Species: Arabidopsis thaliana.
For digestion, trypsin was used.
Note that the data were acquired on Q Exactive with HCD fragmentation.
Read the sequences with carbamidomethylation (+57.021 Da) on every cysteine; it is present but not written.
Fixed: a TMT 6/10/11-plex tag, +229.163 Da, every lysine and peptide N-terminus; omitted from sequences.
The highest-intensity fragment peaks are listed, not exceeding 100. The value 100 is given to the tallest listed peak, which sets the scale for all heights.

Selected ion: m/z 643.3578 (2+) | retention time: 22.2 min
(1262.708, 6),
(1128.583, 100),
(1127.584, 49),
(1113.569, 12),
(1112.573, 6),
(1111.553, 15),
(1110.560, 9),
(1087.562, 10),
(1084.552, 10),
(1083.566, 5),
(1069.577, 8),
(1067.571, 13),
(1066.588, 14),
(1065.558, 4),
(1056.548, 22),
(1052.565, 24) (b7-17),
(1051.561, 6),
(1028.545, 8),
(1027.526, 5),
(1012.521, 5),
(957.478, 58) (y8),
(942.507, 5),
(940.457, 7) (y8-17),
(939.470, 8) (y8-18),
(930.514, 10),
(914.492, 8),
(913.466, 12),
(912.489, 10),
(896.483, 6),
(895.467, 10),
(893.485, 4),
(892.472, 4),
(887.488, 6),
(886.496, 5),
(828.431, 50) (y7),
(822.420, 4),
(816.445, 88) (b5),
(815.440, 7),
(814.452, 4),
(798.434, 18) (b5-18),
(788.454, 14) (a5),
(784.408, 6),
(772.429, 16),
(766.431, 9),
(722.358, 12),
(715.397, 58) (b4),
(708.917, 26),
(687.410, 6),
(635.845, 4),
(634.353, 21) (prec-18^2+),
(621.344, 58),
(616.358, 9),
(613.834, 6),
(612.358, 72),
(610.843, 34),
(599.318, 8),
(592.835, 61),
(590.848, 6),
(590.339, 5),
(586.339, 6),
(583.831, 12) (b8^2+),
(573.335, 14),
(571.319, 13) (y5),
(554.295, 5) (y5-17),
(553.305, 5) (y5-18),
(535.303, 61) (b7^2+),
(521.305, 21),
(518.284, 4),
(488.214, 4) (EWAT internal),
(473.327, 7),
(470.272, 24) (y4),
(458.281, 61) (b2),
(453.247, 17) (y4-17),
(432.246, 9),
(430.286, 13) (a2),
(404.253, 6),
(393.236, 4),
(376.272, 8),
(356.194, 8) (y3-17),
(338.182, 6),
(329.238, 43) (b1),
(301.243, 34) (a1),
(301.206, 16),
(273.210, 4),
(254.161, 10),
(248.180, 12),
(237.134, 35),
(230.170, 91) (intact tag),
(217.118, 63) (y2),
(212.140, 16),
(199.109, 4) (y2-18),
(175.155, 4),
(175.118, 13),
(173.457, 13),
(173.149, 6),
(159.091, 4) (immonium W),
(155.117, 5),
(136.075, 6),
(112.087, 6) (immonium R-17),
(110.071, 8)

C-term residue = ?
Threonine, written T.

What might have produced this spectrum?
VEWATPRPT
Assignment confidence: firm
Not ruled out: none

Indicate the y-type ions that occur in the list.
y2, y4, y5, y7 and y8.

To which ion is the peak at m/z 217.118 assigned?
Peak at m/z 217.118, assigned y2: the last 2 residues (PT), charge 1+.

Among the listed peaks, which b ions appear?
b1, b2, b4, b5, b7 and b8.

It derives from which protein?
Eukaryotic translation initiation factor 3 subunit G (AT9943_LOCUS10712, A0A7G2EKT1), residues 531 to 539; number of other genes with the same peptide: 5.